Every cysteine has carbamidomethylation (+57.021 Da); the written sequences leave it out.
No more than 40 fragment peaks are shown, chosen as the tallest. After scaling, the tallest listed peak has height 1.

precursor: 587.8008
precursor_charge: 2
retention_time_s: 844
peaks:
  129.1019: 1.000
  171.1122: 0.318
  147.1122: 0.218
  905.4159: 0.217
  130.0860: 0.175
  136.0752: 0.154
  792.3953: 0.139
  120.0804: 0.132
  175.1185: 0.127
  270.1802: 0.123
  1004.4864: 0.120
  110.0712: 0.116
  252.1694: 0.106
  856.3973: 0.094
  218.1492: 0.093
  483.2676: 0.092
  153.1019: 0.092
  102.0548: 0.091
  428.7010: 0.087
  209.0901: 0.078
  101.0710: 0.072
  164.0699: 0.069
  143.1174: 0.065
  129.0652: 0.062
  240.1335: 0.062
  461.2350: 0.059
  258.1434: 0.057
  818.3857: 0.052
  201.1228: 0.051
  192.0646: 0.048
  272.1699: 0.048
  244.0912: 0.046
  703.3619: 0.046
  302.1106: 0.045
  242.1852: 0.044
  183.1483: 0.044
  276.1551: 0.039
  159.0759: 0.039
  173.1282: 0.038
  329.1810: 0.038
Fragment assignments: imm. E at 102.0548 | y1-18 at 129.1019 | y1-17 at 130.0860 | a1 at 143.1174 | y1 at 147.1122 | b1 at 171.1122 | y2-17 at 201.1228 | y2 at 218.1492 | a2 at 242.1852 | b2-18 at 252.1694 | b2 at 270.1802 | y3-18 at 329.1810 | y4 at 461.2350 | y6 at 703.3619 | y7 at 818.3857 | y8 at 905.4159 | y9 at 1004.4864
Top candidate: [+42.0106]-KVSDLENEAK
Confidence: 0.99
Other contenders: none in contention
Modified residues: acetylation on the N-terminus | Formula: C49H83N13O20 | Calculated mass: 1173.5877 Da | Mass error: -0.6 ppm | Backbone bonds with an ion: 7 of 9 | Source protein: Laminin subunit gamma-1 (LAMC1, P11047) | Position in protein: 1557-1566 | Species: Homo sapiens | Measured neutral mass: 1173.587 Da

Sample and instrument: Sample source (organism): Homo sapiens. Sample conditions: run type: fraction series; material: post-mortem brain tissue; clinical group: dementia; fraction: ERLIC fraction 10. The sample was digested using trypsin. These are HCD spectra.